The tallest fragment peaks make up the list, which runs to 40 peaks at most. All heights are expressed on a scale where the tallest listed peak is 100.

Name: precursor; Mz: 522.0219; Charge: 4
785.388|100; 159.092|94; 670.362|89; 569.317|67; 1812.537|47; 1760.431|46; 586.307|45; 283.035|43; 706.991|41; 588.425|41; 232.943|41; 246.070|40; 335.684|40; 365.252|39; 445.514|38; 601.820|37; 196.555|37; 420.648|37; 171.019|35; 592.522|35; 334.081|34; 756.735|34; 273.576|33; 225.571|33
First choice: FSTGANRPGLWIDTGIHSR (prob. 0.60)
Precursor neutral mass: 2084.058 Da
Assignments: imm W (159.092), y6²⁺ (335.684), y5 (569.317), y6 (670.362), y7 (785.388)

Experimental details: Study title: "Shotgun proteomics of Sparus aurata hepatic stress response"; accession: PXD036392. Taxonomy: Sparus aurata. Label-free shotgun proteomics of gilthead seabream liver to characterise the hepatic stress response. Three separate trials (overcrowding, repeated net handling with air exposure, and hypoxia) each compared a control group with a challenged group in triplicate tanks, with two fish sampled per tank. The digesting enzyme was trypsin. MS instrument: Q Exactive.